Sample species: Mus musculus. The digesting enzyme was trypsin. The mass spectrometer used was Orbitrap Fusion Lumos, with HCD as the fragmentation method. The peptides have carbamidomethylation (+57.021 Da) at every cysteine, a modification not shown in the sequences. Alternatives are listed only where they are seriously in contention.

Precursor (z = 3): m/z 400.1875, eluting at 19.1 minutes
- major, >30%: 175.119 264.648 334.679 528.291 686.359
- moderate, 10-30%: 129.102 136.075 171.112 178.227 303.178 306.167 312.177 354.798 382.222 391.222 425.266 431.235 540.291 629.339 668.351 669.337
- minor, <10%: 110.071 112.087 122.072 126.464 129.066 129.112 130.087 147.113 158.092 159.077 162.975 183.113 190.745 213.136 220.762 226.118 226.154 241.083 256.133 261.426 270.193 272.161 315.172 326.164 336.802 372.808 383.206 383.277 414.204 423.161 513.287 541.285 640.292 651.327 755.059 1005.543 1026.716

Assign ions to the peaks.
[(110.071, "imm(H)"), (112.087, "imm(R-NH3)"), (158.092, "y1-NH3"), (175.119, "y1"), (213.136, "y3^2+"), (241.083, "b2-NH3"), (312.177, "y2"), (326.164, "y5-H2O^2+"), (414.204, "y7^2+"), (425.266, "y3"), (540.291, "y4"), (651.327, "y5-H2O"), (669.337, "y5")]

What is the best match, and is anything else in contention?
QENSAEDLHR
Probability: 0.99
Probably mixed in: LGTPQQR, 2+, precursor 400.23. Ions: b2 171.112, b3 272.161, y2 303.178, y3 431.235, y4 528.291, y5 629.339, y6 686.359